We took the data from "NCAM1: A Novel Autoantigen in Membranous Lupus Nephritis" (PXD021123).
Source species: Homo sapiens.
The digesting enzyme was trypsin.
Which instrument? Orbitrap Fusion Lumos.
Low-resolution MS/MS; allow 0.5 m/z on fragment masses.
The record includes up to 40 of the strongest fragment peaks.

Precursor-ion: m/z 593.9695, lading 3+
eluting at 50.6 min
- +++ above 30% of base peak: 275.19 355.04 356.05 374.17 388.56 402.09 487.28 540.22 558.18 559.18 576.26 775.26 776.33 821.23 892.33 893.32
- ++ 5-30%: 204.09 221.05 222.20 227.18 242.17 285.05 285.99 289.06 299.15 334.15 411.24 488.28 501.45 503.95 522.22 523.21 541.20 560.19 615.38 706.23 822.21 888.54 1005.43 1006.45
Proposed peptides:
- SK[+14.0157]EEAFDAIC[+57.0215]QLVAGK [65%]
- SKE[+14.0157]EAFDAIC[+57.0215]QLVAGK [10%]
- SKEE[+14.0157]AFDAIC[+57.0215]QLVAGK [10%]
From protein: Tubulin polymerization-promoting protein family member 3 (TPPP3, Q9BW30)
Precursor neutral mass: 1778.887 Da
Annotated peaks (first sequence): 204.09 [y2], 275.19 [y3], 374.17 [y4], 411.24 [b7++], 487.28 [y5], 615.38 [y6], 706.23 [b6], 775.26 [y7], 776.33 [y7 M+1], 821.23 [b7], 822.21 [b7 M+1], 888.54 [y8], 892.33 [b8], 893.32 [b8 M+1], 1005.43 [b9]